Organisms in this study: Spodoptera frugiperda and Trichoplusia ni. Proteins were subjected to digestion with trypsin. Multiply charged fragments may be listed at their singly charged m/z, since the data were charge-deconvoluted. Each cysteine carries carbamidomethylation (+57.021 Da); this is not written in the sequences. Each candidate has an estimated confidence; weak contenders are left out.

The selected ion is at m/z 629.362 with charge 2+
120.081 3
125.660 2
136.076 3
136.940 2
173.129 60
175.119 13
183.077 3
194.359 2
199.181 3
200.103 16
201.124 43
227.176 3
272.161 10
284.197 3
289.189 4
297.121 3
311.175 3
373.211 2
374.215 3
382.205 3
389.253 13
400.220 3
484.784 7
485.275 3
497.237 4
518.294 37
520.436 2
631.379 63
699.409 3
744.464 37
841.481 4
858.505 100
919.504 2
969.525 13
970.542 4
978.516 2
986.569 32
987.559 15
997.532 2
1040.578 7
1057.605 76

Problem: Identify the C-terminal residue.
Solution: R, that is, arginine.

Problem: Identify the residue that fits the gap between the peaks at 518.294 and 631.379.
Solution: Subtraction gives 113.085, which matches the residue mass of leucine or isoleucine (L/I) (113.084).

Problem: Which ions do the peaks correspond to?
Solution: a2 at 173.129; y1 at 175.119; int. LI-CO at 199.181; int. AQ at 200.103; b2 at 201.124; int. LI at 227.176; b3 at 272.161; y3 at 389.253; b4 at 400.220; y8-H2O++ at 484.784; y8-NH3++ at 485.275; b5-NH3 at 497.237; y4 at 518.294; y5 at 631.379; y6 at 744.464; y7-NH3 at 841.481; y7 at 858.505; y8 at 986.569; y9-NH3 at 1040.578; y9 at 1057.605

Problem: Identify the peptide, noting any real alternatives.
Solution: SLAQNLIETIR (0.99)

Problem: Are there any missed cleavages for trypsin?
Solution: Missed sites: 0.

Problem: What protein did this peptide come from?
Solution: KH homology domain-containing protein 4 (LOC118274062, A0A9R0EPH5, Spodoptera frugiperda), residues 73 to 83 (shared; other genes: 2).

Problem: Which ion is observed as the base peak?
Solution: m/z 858.505 represents y7, namely the last 7 residues (NLIETIR), charge 1+.